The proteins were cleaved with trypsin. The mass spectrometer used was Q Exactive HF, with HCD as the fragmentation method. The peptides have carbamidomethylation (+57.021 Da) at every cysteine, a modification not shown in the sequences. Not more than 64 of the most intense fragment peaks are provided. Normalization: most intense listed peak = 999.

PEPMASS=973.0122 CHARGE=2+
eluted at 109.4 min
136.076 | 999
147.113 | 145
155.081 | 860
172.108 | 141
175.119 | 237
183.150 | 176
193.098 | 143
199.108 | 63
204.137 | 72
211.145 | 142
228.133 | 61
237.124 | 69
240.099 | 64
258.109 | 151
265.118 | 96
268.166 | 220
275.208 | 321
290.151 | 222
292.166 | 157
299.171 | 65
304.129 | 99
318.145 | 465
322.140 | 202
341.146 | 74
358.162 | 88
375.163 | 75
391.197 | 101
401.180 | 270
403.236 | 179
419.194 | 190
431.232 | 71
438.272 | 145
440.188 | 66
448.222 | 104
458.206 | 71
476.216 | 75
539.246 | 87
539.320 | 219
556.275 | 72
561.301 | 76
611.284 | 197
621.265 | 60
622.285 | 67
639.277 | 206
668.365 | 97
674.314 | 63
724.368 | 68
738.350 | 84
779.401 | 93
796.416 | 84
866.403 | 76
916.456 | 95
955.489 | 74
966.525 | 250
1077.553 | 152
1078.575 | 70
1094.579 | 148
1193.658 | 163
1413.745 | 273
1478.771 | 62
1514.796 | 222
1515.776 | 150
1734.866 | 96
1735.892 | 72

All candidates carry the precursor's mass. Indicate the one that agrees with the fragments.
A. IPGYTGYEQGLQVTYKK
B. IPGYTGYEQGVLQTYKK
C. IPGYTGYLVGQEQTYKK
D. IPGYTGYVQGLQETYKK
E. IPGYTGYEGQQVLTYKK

D, IPGYTGYVQGLQETYKK.

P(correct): 99%
Annotation: 136.076 [imm Y]; 155.081 [int(PG)]; 318.145 [int(PGY)]; 275.208 [y2+]; 1413.745 [y12+]; 966.525 [y8+]; 1514.796 [y13+]; 268.166 [b3+]; 539.320 [y4+]; 639.277 [int(PGYTGY)]; 322.140 [int(GYT)]; 419.194 [int(PGYT)]; 403.236 [a4+]; 183.150 [a2+]; 1193.658 [y10+]; 292.166 [int(YK)]; 1077.553 [y9-NH3+]; 258.109 [int(QE)]; 1094.579 [y9+]; 438.272 [y3+]; 147.113 [y1+]; 211.145 [b2+]; 448.222 [int(GYVQ)]; 391.197 [int(YVQ)]; 304.129 [int(GYT-H2O)]; 668.365 [y5+]; 1734.866 [y15+]; 265.118 [int(YT)]; 916.456 [y16++]; 779.401 [y6-NH3+]; 796.416 [y6+]; 476.216 [int(PGYTG)]; 431.232 [b4+]; 237.124 [int(YT-CO)]; 299.171 [int(QGL)]; 240.099 [int(QE-H2O)]; 228.133 [int(VQ)]